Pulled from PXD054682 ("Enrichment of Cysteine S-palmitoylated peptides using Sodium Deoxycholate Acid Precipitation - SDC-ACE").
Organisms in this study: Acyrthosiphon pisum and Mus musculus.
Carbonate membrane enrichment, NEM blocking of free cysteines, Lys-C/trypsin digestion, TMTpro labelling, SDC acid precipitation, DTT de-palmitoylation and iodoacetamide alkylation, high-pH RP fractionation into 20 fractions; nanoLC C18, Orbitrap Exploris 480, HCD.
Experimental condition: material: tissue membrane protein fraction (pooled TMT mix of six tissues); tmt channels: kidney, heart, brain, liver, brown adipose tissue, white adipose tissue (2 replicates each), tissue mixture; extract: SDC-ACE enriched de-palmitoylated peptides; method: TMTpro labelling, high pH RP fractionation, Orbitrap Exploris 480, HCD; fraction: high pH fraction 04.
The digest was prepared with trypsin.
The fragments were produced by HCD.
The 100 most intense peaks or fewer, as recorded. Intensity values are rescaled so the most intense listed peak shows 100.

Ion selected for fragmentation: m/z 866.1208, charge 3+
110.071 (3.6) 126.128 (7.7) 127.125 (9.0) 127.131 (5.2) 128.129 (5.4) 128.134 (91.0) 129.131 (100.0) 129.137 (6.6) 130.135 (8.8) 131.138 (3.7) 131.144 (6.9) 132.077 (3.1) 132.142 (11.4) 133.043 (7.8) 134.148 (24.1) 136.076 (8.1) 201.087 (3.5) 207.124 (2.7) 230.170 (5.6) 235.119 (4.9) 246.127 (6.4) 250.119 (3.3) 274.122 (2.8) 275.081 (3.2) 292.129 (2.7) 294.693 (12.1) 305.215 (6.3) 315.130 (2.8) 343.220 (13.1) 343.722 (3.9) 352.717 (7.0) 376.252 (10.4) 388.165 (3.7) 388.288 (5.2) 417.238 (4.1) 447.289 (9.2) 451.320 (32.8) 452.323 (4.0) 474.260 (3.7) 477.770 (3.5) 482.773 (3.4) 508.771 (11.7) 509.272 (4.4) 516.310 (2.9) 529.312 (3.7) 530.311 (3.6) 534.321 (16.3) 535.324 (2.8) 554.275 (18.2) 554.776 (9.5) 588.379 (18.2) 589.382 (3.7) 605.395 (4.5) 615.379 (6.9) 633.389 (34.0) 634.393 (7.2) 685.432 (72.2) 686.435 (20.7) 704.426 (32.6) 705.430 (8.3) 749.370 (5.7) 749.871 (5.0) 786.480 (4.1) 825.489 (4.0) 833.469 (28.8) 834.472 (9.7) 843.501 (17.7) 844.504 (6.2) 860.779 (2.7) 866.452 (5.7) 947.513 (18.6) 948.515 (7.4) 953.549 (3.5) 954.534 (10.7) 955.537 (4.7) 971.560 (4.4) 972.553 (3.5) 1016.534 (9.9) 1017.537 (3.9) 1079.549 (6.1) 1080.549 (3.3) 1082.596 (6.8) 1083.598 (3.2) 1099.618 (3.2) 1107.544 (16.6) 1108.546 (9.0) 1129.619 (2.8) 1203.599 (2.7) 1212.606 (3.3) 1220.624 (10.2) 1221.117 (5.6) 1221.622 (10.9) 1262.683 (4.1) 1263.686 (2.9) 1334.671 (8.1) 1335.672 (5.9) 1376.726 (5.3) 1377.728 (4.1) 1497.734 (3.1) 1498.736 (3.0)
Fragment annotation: 110.071 -> H immonium, 126.128 -> reporter ion, 127.125 -> reporter ion, 127.131 -> reporter ion, 128.129 -> reporter ion, 128.134 -> reporter ion, 129.131 -> reporter ion, 129.137 -> reporter ion, 130.135 -> reporter ion, 131.138 -> reporter ion, 131.144 -> reporter ion, 132.142 -> reporter ion, 133.043 -> C(cam) immonium, 134.148 -> reporter ion, 136.076 -> Y immonium, 201.087 -> int(AE), 207.124 -> int(PH-CO), 235.119 -> int(PH), 246.127 -> int(C[Carbamidomethyl]I-CO), 274.122 -> int(C[Carbamidomethyl]I), 275.081 -> int(NC[Carbamidomethyl]), 292.129 -> int(YQ), 294.693 -> y2++, 305.215 -> tag ion, 315.130 -> int(AEN), 343.220 -> y3++, 343.722 -> y3++ isotope, 376.252 -> b1, 388.165 -> int(NC[Carbamidomethyl]I), 447.289 -> b2, 451.320 -> y1, 452.323 -> y1 isotope, 477.770 -> y6-NH3++, 516.310 -> b3-H2O, 534.321 -> b3, 535.324 -> b3 isotope, 588.379 -> y2, 589.382 -> y2 isotope, 605.395 -> a4, 615.379 -> b4-H2O, 633.389 -> b4, 634.393 -> b4 isotope, 685.432 -> y3, 686.435 -> y3 isotope, 704.426 -> b5, 705.430 -> b5 isotope, 786.480 -> y4, 825.489 -> y5-H2O, 833.469 -> b6, 834.472 -> b6 isotope, 843.501 -> y5, 844.504 -> y5 isotope, 947.513 -> b7, 948.515 -> b7 isotope, 953.549 -> y6-H2O, 954.534 -> y6-NH3, 955.537 -> y6-NH3 isotope, 971.560 -> y6, 1079.549 -> a8, 1080.549 -> a8 isotope, 1082.596 -> y7-NH3, 1083.598 -> y7-NH3 isotope, 1099.618 -> y7, 1107.544 -> b8, 1108.546 -> b8 isotope, 1203.599 -> b9-NH3, 1220.624 -> b9, 1221.622 -> b9 isotope, 1262.683 -> y8, 1263.686 -> y8 isotope, 1334.671 -> b10, 1335.672 -> b10 isotope, 1376.726 -> y9, 1377.728 -> y9 isotope, 1497.734 -> b11, 1498.736 -> b11 isotope
ID: [TMTpro]-AASVAENC[Carbamidomethyl]INYQQGTPHK[TMTpro]
How sure: 99%
Modifications: a TMTpro tag on the N-terminus, carbamidomethylation on C8 and a TMTpro tag on K18 | Chemical formula: C99[13C]14H180N28[15N]4O35S | Mass error: +1.7 ppm | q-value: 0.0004 | Protein: Latexin (Lxn, P70202) | Protein's organism: Mus musculus | Measured neutral mass: 2595.341 Da | Stretches of unproven order: none